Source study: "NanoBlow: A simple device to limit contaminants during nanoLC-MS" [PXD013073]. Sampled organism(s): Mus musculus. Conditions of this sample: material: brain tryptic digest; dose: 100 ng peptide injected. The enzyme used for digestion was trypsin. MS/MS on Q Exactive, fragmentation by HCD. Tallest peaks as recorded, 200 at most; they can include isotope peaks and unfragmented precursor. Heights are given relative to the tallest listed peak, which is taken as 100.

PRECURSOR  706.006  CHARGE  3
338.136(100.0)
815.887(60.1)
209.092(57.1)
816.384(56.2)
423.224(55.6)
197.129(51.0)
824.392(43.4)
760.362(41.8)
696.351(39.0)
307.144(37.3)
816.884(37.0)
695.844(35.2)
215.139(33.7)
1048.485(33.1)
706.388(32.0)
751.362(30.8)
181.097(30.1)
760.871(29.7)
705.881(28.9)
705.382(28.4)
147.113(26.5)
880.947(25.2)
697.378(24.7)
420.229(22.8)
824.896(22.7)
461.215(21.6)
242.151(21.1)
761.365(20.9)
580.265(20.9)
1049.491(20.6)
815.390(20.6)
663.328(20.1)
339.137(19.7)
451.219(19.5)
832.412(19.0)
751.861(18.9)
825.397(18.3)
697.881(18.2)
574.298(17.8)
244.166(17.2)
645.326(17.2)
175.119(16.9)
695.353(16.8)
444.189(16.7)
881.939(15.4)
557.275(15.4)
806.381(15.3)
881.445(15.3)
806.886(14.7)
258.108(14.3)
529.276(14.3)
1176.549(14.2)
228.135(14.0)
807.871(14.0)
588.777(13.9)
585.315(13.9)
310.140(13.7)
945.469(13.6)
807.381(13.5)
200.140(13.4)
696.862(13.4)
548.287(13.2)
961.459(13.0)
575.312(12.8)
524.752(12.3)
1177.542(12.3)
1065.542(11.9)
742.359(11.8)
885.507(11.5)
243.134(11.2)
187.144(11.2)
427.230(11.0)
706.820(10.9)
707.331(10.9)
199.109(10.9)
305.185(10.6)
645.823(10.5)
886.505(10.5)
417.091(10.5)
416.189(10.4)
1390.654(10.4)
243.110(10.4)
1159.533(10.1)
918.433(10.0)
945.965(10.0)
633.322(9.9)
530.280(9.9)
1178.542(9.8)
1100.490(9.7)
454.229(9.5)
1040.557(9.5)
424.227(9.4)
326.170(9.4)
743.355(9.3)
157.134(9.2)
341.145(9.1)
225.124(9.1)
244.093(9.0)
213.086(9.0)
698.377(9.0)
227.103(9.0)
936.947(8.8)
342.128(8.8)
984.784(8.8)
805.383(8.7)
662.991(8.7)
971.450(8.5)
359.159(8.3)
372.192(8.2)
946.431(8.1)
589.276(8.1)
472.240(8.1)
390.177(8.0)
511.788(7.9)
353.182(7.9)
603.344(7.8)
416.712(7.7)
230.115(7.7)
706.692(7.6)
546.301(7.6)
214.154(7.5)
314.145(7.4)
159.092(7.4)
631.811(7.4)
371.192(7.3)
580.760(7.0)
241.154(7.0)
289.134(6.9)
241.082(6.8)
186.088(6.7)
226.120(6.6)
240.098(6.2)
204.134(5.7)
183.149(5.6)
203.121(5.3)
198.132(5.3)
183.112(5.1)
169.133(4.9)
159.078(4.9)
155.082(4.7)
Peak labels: b3-H2O 338.136, y13-NH3²⁺ 815.887, b2-H2O 209.092, y13-NH3²⁺ M+1 816.384, int TL-H2O 197.129, y13²⁺ 824.392, y12²⁺ 760.362, y11²⁺ M+1 696.351, y2 307.144, y13-NH3²⁺ M+2 816.884, y11²⁺ 695.844, int TL 215.139, y8 1048.485, y12-H2O²⁺ 751.362, y1 147.113, y14²⁺ 880.947, y3 420.229, y13²⁺ M+1 824.896, int IQ 242.151, b5-NH3 580.265, y8 M+1 1049.491, y6-NH3 815.390, y16³⁺ M+1 663.328, b3-H2O M+1 339.137, b4-H2O 451.219, y6 832.412, y12-H2O²⁺ M+1 751.861, y13²⁺ M+2 825.397, y10²⁺ 645.326, y5 695.353, y14²⁺ M+2 881.939, y14²⁺ M+1 881.445, int QE 258.108, y9 1176.549, y9²⁺ 588.777, y15²⁺ 945.469, y4 548.287, y7 961.459, y8²⁺ 524.752, int EI 243.134, int TL-CO 187.144, a2 199.109, y10²⁺ M+1 645.823, y9-NH3 1159.533, y15²⁺ M+1 945.965, y4-H2O 530.280, int QET-H2O 341.145, int EI-H2O 225.124, b2 227.103, y15-NH3²⁺ 936.947, y16³⁺ 662.991, int QET 359.159, y9²⁺ M+1 589.276, int IQET 472.240, int EIQ-H2O 353.182, y6²⁺ 416.712, int QE-CO 230.115, int IQ-CO 214.154, int EIQ 371.192, y2-H2O 289.134, int QE-H2O 240.098, int TL-H2O M+1 198.132
Sequence: EPEIQETLQSEHFQLC[Carbamidomethyl]K - confident
Calculated mass: 2114.9943 Da
Precursor neutral mass: 2114.996 Da
Order taken from the database: none